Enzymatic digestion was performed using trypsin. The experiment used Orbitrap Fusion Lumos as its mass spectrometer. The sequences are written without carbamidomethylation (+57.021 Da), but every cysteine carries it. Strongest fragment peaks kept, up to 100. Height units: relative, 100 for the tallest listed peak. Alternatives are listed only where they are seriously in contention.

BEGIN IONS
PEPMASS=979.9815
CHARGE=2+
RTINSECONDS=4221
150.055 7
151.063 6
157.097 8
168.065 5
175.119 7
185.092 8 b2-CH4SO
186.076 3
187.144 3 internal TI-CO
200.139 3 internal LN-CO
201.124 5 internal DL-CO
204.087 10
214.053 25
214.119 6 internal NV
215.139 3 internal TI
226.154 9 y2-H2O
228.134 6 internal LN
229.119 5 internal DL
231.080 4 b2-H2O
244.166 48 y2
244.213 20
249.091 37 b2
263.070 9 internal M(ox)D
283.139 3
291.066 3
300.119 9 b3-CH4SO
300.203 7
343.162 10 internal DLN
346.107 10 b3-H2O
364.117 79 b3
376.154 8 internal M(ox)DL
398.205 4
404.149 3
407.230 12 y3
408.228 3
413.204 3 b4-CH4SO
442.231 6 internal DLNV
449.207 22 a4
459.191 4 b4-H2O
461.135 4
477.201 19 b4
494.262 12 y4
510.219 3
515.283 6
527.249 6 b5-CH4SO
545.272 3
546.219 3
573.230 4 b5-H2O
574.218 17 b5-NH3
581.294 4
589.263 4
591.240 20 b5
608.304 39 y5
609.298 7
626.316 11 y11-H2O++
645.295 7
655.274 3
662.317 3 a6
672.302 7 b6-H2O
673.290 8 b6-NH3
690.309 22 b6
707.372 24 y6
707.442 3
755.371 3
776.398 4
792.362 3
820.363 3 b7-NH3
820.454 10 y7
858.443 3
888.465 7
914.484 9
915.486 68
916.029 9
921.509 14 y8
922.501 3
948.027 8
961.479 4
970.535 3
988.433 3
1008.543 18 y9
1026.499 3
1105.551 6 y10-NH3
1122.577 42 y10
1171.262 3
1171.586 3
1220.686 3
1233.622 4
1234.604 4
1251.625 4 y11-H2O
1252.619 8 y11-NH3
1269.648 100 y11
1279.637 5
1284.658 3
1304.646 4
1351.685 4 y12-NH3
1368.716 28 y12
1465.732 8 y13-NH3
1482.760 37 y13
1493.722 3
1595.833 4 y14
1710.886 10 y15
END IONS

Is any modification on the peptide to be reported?
Yes. What should be reported: oxidation on M2.

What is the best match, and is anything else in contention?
{"TM(ox)DLNVFNSTIVNSYPK": "99%"}

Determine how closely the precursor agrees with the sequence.
Compared with the calculated m/z (979.9800), the error amounts to +1.5 ppm.